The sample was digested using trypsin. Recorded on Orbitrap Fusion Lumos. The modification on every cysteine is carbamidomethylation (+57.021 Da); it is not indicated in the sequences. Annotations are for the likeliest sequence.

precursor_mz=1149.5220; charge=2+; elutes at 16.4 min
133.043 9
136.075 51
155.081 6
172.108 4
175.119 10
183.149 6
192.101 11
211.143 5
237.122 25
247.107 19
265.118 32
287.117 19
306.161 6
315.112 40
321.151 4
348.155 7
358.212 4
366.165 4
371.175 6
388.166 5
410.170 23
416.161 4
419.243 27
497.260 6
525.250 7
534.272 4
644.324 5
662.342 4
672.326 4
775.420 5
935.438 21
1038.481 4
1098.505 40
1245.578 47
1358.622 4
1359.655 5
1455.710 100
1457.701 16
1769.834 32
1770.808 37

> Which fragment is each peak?
133.043 imm(C(cam))
136.075 imm(Y)
155.081 int PG
175.119 y1
183.149 int PI-CO
211.143 int PI
237.122 a2
247.107 b2-H2O
265.118 b2
306.161 y2
315.112 int PGC
348.155 int TYT-H2O
358.212 int PIF
366.165 int TYT
371.175 int CPI
410.170 b3-H2O
416.161 int TPGC
419.243 y3
525.250 int PGCPI
534.272 y4
644.324 y5-H2O
662.342 y5
775.420 y6
935.438 y7
1098.505 y8
1245.578 y9
1455.710 y11
1769.834 y14

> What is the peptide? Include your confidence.
1) YTYTPGCPIFYCLQDIMR - 99%

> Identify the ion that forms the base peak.
The annotation at m/z 1455.710 is y11, which stands for the last 11 residues (PIFYCLQDIMR), charge 1+.

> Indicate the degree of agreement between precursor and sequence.
The calculated m/z is 1149.5232, so the error is -1.1 ppm.

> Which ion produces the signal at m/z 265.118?
m/z 265.118 represents b2, namely the first 2 residues (YT), charge 1+.